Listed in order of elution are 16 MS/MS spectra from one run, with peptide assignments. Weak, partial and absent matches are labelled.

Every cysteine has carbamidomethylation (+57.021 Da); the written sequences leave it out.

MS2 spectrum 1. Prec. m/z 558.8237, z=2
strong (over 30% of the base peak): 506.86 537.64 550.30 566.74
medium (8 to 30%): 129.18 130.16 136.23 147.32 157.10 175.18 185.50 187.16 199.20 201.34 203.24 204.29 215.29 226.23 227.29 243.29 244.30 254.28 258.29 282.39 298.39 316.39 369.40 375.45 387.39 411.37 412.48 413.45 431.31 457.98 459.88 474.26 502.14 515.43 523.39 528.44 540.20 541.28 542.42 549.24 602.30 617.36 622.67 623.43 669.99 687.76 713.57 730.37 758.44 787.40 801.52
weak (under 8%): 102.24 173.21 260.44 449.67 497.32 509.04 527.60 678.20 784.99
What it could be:
1. TTIAQQVK(+43.01)GK: 90%
Modifications: carbamylation on K8 | Mass error: +2.7 ppm | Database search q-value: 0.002 | Protein match: Vesicle-fusing ATPase (Nsf, P46460) | Organism: Mus musculus
Fragment matches:
147.32: y1
375.45: y3
474.26: y4
602.30: y5
730.37: y6
801.52: y7
203.24: b2
316.39: b3
387.39: b4
515.43: b5
129.18: y1-H2O
187.16: y2-NH3
298.39: b3-H2O
369.40: b4-H2O
497.32: b5-H2O
175.18: a2
550.30: parent-H2O²⁺

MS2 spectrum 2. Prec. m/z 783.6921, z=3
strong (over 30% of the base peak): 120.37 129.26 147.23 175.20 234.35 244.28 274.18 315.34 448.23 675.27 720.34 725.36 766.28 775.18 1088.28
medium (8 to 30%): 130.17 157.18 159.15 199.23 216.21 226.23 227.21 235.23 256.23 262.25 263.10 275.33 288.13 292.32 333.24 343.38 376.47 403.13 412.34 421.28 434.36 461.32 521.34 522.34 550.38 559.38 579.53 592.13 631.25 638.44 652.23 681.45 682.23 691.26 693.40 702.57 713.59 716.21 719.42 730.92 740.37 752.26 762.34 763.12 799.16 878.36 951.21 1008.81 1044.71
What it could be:
1. SSSADFGTFSTSQSHQ(+0.98)TASTVSK: 40%
2. SSSADFGTFSTSQ(+0.98)SHQTASTVSK: 40%
3. SSSADFGTFSTSQSHQTASTVSK isolated at M+1: 15%
Protein match: Arf-GAP domain and FG repeat-containing protein 1 (Agfg1, Q8K2K6) | Organism: Mus musculus
Fragment matches for the leading candidate:
147.23: y1
234.35: y2
434.36: y4
521.34: y5
693.40: y7
631.25: y12²⁺
682.23: y13²⁺
725.36: y14²⁺
799.16: y15²⁺
878.36: y17²⁺
1044.71: y20²⁺
1088.28: y21²⁺
175.20: b2
262.25: b3
448.23: b5
652.23: b7
129.26: y1-H2O
216.21: y2-H2O
157.18: b2-H2O
333.24: y3 or b4
120.37: F immonium

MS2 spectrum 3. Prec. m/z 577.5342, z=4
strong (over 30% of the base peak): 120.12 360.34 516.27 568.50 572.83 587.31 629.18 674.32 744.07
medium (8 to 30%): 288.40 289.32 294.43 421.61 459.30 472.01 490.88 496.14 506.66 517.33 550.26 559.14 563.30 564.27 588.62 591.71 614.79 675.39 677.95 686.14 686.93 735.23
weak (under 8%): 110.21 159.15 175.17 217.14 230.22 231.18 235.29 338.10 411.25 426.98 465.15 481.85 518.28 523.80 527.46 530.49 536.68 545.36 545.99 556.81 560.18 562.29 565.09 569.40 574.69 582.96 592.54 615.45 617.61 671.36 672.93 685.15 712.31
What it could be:
1. RLTGFHETSN(+0.98)INDFSAGVANR: 70%
Fragment matches:
175.17: y1
360.34: y3
459.30: y4
516.27: y5
587.31: y6
294.43: y6²⁺
674.32: y7
288.40: b5²⁺
712.31: b6
472.01: b8²⁺
572.83: b10²⁺
629.18: b11²⁺
744.07: b13²⁺
110.21: H immonium
120.12: F immonium
517.33: y5 M+1
675.39: y7 M+1

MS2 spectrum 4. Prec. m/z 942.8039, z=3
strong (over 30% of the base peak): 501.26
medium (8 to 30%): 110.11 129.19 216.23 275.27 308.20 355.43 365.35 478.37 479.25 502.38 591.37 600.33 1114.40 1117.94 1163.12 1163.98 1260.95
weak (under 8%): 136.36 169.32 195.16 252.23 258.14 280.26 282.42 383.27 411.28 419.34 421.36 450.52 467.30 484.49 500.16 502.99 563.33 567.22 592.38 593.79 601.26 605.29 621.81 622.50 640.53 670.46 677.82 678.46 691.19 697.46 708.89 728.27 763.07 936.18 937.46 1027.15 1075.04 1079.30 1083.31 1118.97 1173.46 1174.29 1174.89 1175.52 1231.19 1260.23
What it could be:
1. LGHGLLSGEYSKPALESGDGEQVPEQK isolated at M+1: 90%
Modifications: none | Protein match: Ubiquitin carboxyl-terminal hydrolase 5 (Usp5, P56399) | Organism: Mus musculus
Fragment matches:
275.27: y2
501.26: y4
600.33: y5
1173.46: y11
1117.94: y21²⁺
1231.19: y23²⁺
308.20: b3
478.37: b5
591.37: b6
678.46: b7
621.81: b12²⁺
670.46: b13²⁺
1163.12: b23²⁺
258.14: y2-NH3
280.26: a3
129.19: y1-H2O or y2-H2O²⁺
110.11: H immonium
479.25: b5 M+1
502.38: y4 M+1
592.38: b6 M+1
601.26: y5 M+1
1174.29: y11 M+1

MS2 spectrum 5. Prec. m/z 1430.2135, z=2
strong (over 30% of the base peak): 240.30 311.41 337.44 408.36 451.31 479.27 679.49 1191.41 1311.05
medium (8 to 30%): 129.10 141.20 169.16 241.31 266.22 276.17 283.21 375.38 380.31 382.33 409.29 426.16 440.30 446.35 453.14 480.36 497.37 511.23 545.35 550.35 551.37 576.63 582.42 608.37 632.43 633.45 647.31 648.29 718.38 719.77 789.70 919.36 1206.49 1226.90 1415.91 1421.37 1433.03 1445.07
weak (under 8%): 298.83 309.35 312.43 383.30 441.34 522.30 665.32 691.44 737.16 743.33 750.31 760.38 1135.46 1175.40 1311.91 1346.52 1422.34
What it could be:
1. APAPAAPAAAEPQAEAPAAAASSEQSVAVKE isolated at M+1: 60%
2. APAPAAPAAAEPQ(+0.98)AEAPAAAASSEQSVAVKE: 15%
Fragment matches for the leading candidate:
276.17: y2
375.38: y3
446.35: y4
545.35: y5
632.43: y6
760.38: y7
1445.07: y15
169.16: b2
240.30: b3
337.44: b4
408.36: b5
479.27: b6
576.63: b7
647.31: b8
718.38: b9
789.70: b10
743.33: y7-NH3
141.20: a2
309.35: a4
380.31: a5
451.31: a6
409.29: b5 M+1
480.36: b6 M+1

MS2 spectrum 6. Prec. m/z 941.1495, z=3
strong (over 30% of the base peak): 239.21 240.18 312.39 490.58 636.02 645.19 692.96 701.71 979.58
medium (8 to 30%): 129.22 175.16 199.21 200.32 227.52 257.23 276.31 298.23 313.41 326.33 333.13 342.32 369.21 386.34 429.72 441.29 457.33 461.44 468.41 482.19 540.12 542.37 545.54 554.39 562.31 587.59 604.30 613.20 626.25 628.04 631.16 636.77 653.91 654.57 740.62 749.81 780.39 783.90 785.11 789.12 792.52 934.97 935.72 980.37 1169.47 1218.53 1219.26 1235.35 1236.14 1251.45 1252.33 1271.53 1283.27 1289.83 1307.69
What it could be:
1. QKEVNENFAIDLIAQQPVNEVEHR isolated at M+1: 25%
2. QKEVN(+0.98)ENFAIDLIAQQPVNEVEHR: 25%
3. QKEVNEN(+0.98)FAIDLIAQQPVNEVEHR: 20%
4. QKEVNENFAIDLIAQ(+0.98)QPVNEVEHR: 5%
Fragment matches for the leading candidate:
175.16: y1
312.39: y2
441.29: y3
979.58: y8
490.58: y8²⁺
554.39: y9²⁺
653.91: y11²⁺
257.23: b2
129.22: b2²⁺
386.34: b3
587.59: b10²⁺
645.19: b11²⁺
701.71: b12²⁺
239.21: b2-H2O
240.18: b2-NH3
369.21: b3-NH3
457.33: a4
934.97: parent-H2O³⁺

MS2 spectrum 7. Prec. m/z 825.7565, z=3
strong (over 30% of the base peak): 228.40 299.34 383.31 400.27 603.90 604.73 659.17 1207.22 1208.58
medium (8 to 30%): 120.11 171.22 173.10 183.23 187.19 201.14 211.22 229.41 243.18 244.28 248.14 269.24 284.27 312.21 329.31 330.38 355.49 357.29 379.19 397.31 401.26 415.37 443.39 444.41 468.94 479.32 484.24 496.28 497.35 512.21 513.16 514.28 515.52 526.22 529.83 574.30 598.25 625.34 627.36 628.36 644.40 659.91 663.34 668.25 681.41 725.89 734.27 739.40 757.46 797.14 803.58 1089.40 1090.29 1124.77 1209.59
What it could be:
1. LNATNIELATVQPGQNFHMFTK isolated at M+1: 60%
2. LNATNIELATVQPGQN(+0.98)FHMFTK: 15%
3. LNATNIELATVQPGQ(+0.98)NFHMFTK: 10%
Protein match: Proteasome subunit alpha type-5 (Psma5, Q9Z2U1) | Organism: Mus musculus
Fragment matches for the leading candidate:
248.14: y2
526.22: y4
663.34: y5
603.90: y10²⁺
803.58: y14²⁺
299.34: b3
400.27: b4
514.28: b5
627.36: b6
383.31: b4-NH3
496.28: b5-H2O
739.40: b7-NH3
120.11: F immonium
401.26: b4 M+1

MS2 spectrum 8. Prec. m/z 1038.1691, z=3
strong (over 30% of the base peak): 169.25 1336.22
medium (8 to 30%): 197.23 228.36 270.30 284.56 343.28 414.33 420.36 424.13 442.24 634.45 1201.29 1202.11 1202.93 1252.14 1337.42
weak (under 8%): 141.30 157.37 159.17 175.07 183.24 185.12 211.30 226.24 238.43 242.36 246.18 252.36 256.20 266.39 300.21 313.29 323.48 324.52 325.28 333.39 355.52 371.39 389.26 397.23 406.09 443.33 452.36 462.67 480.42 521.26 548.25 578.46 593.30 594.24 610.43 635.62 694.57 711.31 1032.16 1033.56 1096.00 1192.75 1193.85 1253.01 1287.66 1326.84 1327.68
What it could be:
1. ASSPVPATPILQLEECCTHN(+0.98)NSATLSWK: 25%
2. ASSPVPATPILQLEECCTHNN(+0.98)SATLSWK: 25%
3. ASSPVPATPILQ(+0.98)LEECCTHNNSATLSWK: 20%
4. ASSPVPATPILQLEECCTHNNSATLSWK isolated at M+1: 5%
Fragment matches for the leading candidate:
333.39: y2
420.36: y3
634.45: y5
1252.14: y21²⁺
1287.66: y22²⁺
1336.22: y23²⁺
246.18: b3
343.28: b4
442.24: b5
270.30: b6²⁺
610.43: b7
711.31: b8
414.33: a5
443.33: b5 M+1
635.62: y5 M+1

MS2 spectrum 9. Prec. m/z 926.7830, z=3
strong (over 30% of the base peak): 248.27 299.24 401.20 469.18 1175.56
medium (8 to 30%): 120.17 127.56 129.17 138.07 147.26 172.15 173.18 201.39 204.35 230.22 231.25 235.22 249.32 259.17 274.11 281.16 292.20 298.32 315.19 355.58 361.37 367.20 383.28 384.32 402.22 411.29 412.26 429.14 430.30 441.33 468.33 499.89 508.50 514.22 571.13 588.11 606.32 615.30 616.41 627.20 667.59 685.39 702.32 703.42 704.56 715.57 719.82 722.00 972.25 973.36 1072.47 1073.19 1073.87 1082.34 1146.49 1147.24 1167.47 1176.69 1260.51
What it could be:
1. GNSGLGFSIAGGTDN(+0.98)PHIGDDSSIFITK: 45%
2. GNSGLGFSIAGGTDNPHIGDDSSIFITK isolated at M+1: 35%
Deamidation and a 13C precursor both add about 1 Da.
Fragment matches for the leading candidate:
147.26: y1
248.27: y2
361.37: y3
508.50: y4
1073.87: y21²⁺
1147.24: y22²⁺
1175.56: y23²⁺
172.15: b2
259.17: b3
129.17: y1-H2O
230.22: y2-H2O
299.24: b4-NH3
411.29: b5-H2O
412.26: b5-NH3
468.33: b6-H2O
616.41: b7-NH3
703.42: b8-NH3
120.17: F immonium

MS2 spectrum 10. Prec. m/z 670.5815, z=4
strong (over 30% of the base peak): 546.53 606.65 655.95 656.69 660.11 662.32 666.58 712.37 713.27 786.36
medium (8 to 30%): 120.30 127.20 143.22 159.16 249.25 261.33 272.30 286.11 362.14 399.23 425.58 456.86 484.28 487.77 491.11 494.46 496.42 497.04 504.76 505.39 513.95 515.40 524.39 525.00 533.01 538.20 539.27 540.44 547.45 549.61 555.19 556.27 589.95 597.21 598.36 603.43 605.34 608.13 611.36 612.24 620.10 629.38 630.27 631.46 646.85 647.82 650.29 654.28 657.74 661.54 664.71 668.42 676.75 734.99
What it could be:
1. GIWHNDNK(+43.01)TFLVWINEEDHLR: 85%
Modifications: carbamylation on K8 | Mass error: -0.8 ppm | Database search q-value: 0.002 | Protein match: Creatine kinase B-type (Ckb, Q04447) | Organism: Mus musculus
Fragment matches:
540.44: y4
655.95: y10²⁺
712.37: y11²⁺
786.36: y12²⁺
362.14: b6²⁺
734.99: b12²⁺
159.16: W immonium

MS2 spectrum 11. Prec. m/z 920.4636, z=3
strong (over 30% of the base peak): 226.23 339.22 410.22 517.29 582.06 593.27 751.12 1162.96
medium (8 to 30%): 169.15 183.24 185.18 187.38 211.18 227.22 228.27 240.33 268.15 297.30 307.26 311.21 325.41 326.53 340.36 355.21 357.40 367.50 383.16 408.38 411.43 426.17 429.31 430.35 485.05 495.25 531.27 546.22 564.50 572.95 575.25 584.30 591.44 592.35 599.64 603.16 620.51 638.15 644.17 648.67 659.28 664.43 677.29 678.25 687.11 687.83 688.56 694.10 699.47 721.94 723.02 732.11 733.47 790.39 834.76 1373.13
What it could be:
1. GSTPTSPYSVPQIAPLPSSTLCPICK isolated at M+1: 90%
Modifications: only the fixed ones | Protein match: Protein bassoon (Bsn, O88737) | Organism: Mus musculus
Fragment matches:
307.26: y2
517.29: y4
677.29: y5
339.22: y5²⁺
790.39: y6
582.06: y10²⁺
531.27: b6
694.10: b14²⁺
659.28: y5-H2O
426.17: b5-H2O
733.47: b15-H2O²⁺

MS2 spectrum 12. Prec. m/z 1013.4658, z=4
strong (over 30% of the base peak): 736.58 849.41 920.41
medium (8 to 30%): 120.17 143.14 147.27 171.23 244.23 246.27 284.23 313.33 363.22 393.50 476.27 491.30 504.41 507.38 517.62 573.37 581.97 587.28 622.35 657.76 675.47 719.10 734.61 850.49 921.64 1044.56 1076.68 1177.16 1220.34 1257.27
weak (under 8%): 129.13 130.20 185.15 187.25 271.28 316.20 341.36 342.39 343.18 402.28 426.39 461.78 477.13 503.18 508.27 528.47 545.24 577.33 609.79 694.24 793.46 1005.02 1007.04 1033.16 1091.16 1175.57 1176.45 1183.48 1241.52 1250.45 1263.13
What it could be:
1. GILGYTEDQVVSCDFNSNSHSSTFDAGAGIALNDNFVK isolated at M+1: 80%
Fragment matches:
147.27: y1
246.27: y2
393.50: y3
507.38: y4
622.35: y5
736.58: y6
920.41: y8
517.62: y9²⁺
1257.27: y24²⁺
171.23: b2
284.23: b3
341.36: b4
504.41: b5
734.61: b7
1076.68: b10
1175.57: b11
129.13: y1-H2O
130.20: y1-NH3
587.28: b6-H2O
143.14: a2
313.33: a4
849.41: y7 or b8
120.17: F immonium
508.27: y4 M+1

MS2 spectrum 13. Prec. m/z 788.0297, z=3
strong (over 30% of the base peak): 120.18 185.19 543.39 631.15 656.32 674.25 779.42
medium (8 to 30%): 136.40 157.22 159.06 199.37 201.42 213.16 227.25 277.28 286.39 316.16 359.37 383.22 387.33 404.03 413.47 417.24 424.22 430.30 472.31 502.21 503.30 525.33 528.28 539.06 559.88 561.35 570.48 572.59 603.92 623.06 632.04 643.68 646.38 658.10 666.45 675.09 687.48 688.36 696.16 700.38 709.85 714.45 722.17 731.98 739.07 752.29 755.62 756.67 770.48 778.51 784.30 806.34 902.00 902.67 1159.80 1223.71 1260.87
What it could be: no peptide assigned

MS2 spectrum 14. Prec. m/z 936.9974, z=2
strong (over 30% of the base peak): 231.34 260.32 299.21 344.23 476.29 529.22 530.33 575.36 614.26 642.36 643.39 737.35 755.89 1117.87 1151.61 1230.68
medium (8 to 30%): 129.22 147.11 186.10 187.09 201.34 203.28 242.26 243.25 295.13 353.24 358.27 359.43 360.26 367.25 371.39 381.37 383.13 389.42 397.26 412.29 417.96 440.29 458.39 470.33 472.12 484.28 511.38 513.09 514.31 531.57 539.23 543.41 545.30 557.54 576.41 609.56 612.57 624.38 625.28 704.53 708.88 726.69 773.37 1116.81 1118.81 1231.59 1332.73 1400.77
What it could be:
1. TELQGLIGQLDEVSLEK isolated at M+1: 90%
Modifications: none | Protein match: BAG family molecular chaperone regulator 5 (Bag5, Q8CI32) | Organism: Mus musculus
Fragment matches:
147.11: y1
476.29: y4
575.36: y5
704.53: y6
1230.68: y11
1400.77: y13
344.23: b3
472.12: b4
529.22: b5
642.36: b6
129.22: y1-H2O
511.38: b5-H2O
624.38: b6-H2O
737.35: b7-H2O
1151.61: b11-NH3
576.41: y5 M+1
643.39: b6 M+1
1231.59: y11 M+1

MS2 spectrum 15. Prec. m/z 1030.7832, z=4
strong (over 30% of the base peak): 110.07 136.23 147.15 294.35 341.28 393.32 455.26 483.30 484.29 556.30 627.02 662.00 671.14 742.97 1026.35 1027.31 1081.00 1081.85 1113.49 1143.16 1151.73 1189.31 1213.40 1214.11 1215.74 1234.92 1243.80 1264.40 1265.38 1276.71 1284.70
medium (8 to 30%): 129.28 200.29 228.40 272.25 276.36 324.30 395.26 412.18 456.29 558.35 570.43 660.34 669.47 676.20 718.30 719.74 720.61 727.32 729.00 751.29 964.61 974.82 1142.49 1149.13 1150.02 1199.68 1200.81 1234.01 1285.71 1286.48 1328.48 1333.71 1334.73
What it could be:
1. VMDHPGNYVEPTIVTGLAHDAPIVHQETFAPILYVFK isolated at M+1: 30%
2. VMDHPGNYVEPTIVTGLAHDAPIVHQ(+0.98)ETFAPILYVFK: 15%
Deamidation and a 13C precursor both add about 1 Da.
Fragment matches for the leading candidate:
147.15: y1
294.35: y2
393.32: y3
556.30: y4
669.47: y5
1234.01: y22²⁺
1333.71: y24²⁺
1213.40: y33³⁺
483.30: b4
751.29: b7
1142.49: b10
671.14: b12²⁺
727.32: b13²⁺
1264.40: b24²⁺
974.82: b27³⁺
1081.00: b30³⁺
1113.49: y19²⁺ or b31³⁺
1026.35: parent-H2O⁴⁺
110.07: H immonium
136.23: Y immonium
484.29: b4 M+1

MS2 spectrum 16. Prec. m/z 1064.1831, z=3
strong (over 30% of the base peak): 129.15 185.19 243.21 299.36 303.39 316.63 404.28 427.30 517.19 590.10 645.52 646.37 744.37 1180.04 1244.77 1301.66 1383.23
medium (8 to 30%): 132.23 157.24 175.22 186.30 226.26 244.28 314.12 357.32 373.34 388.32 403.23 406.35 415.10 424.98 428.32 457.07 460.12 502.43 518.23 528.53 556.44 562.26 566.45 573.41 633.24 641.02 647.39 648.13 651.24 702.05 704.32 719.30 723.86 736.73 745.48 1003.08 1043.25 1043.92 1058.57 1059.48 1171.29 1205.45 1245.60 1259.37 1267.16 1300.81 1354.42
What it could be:
1. LANQYLECLVLDKFESYDDEVQ(+0.98)LTQR: 85%
Modifications: deamidation on Q22 | Mass error: +3.1 ppm | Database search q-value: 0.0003 | Protein match: Retinal-specific phospholipid-transporting ATPase ABCA4 (Abca4, O35600) | Organism: Mus musculus
Fragment matches:
175.22: y1
303.39: y2
404.28: y3
517.19: y4
373.34: y6²⁺
1354.42: y11
1180.04: y19²⁺
1244.77: y20²⁺
1003.08: y24³⁺
185.19: b2
299.36: b3
427.30: b4
590.10: b5
1171.29: y19-H2O²⁺
573.41: b5-NH3
157.24: a2 or y1-H2O
1043.92: y17²⁺ or b17²⁺
1058.57: parent-H2O³⁺
428.32: b4 M+1

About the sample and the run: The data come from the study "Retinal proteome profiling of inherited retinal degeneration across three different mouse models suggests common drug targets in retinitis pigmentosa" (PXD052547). Taxon: Mus musculus. Recorded for this sample: material: retina; genotype: RhoP23H/WT heterozygous; health: retinitis pigmentosa model (autosomal dominant). Protease: trypsin. Instrument = Orbitrap Fusion Lumos; fragmentation = HCD. Fragment masses are of low resolution, good to about 0.5 m/z.